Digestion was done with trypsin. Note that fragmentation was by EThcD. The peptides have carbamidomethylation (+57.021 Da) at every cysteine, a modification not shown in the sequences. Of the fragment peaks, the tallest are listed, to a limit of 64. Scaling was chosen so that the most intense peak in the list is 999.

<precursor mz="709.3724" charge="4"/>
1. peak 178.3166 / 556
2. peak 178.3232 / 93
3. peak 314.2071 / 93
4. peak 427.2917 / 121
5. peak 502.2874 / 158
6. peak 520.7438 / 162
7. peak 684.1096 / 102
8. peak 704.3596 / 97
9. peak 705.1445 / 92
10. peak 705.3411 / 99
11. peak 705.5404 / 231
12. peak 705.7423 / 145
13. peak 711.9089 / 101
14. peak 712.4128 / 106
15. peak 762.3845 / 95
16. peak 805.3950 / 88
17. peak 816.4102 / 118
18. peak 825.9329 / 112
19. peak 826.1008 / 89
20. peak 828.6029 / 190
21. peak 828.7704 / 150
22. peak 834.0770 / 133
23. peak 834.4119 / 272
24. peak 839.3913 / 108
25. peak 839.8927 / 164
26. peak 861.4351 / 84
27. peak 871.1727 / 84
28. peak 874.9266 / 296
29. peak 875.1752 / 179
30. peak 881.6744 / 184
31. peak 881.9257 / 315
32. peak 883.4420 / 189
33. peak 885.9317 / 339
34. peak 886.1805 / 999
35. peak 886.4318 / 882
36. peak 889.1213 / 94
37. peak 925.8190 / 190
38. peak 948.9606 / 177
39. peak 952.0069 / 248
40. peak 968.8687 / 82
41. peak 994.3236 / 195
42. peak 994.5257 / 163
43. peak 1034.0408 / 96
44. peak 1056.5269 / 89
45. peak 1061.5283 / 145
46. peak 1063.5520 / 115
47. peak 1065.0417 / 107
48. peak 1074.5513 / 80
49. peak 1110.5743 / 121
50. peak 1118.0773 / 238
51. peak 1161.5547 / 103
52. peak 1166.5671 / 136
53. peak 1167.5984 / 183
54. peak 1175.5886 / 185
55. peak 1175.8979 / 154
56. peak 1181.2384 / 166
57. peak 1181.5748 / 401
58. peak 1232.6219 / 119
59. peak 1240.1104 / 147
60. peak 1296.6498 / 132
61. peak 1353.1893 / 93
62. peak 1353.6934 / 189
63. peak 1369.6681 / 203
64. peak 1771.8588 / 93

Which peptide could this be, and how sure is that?
1. LIEENGPYEIHGDPAIMKPLDELLK (almost certain, 99%)

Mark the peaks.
{"502.2874": "c4", "712.4128": "y6-H2O", "874.9266": "b16^2", "883.4420": "c16^2", "948.9606": "c17^2", "952.0069": "z17^2", "1061.5283": "c19^2", "1110.5743": "z20^2", "1118.0773": "c20^2", "1167.5984": "z21^2", "1175.5886": "c10", "1240.1104": "y22^2", "1296.6498": "c23^2", "1353.1893": "c24^2", "1353.6934": "c24^2 iso1", "1369.6681": "c12"}

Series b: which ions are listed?
b16.

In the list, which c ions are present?
c4, c10, c12, c16, c17, c19, c20, c23 and c24.